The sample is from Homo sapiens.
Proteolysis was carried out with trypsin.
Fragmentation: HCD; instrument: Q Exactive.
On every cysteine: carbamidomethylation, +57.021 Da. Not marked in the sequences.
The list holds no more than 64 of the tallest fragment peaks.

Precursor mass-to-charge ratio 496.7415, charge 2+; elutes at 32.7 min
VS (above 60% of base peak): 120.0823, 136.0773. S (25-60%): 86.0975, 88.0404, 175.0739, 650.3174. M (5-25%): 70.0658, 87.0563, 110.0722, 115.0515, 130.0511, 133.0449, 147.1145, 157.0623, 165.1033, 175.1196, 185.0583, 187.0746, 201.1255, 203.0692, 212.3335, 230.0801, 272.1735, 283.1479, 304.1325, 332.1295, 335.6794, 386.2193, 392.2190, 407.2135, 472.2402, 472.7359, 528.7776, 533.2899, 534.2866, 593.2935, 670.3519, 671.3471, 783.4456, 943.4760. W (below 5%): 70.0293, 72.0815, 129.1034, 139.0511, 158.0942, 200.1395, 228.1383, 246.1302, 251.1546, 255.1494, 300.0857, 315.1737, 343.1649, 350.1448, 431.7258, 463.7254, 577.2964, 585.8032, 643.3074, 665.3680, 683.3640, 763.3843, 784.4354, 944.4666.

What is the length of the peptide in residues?
Peptide length = 9 residues.

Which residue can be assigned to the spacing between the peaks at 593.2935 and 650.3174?
Here the gap is 57.0239, a match for glycine (G) with its residue mass of 57.0215.

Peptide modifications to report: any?
No.

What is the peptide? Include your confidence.
GGDLGWMTR (prob. 99%)

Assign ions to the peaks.
y1 +R at 175.12 | y3 +MT at 407.21 | y4 +W at 593.29 | y5 +G at 650.32 | b2 +GG at 115.05 | b3 +D at 230.08 | b4 +L at 343.16 | y1-NH3 at 158.09 | a2 at 87.06 | L/I immonium at 86.10 | D immonium at 88.04

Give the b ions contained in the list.
b2, b3 and b4.

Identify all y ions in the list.
y1, y3, y4 and y5.

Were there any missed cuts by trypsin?
None.

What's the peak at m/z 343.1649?
The signal at m/z 343.1649 is annotated b4: the first 4 residues (GGDL), charge 1+.